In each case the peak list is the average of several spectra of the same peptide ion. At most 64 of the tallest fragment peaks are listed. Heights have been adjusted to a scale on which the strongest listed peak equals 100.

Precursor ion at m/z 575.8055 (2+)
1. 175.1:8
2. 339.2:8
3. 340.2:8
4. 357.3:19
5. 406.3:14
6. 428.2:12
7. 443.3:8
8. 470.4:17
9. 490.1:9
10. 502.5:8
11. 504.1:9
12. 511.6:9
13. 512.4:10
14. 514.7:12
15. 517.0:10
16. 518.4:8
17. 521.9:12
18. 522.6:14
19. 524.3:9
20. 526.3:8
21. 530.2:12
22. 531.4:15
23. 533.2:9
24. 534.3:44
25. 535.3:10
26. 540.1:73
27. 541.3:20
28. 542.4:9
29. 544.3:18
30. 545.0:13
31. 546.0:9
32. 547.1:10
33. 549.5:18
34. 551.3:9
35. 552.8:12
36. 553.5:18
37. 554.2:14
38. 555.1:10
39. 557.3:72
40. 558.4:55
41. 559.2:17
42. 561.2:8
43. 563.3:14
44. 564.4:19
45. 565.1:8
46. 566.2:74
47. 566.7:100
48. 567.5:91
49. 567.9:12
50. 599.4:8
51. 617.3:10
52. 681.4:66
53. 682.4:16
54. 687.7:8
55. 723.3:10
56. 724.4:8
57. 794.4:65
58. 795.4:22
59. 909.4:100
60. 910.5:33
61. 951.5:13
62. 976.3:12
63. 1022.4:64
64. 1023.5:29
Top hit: KLDLFQC[Carbamidomethyl]AR, confident, 99%
Calculated monoisotopic mass: 1149.5965 Da
Matched intensity: 43%
Cleavages seen: 7 of 8
Fragment assignments:
909.4,y7
566.7,parent-H2O^2+
681.4,y5
794.4,y6
1022.4,y8
534.3,y4
910.5,y7 M+1
1023.5,y8 M+1
795.4,y6 M+1
357.3,b3
470.4,b4
682.4,y5 M+1
406.3,y3
535.3,y4 M+1
617.3,b5
175.1,y1
339.2,b3-H2O
599.4,b5-H2O

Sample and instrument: Biological source: Schizosaccharomyces pombe. Precursor fragmentation: CID. MS2 resolution: low (0.5 m/z tolerance).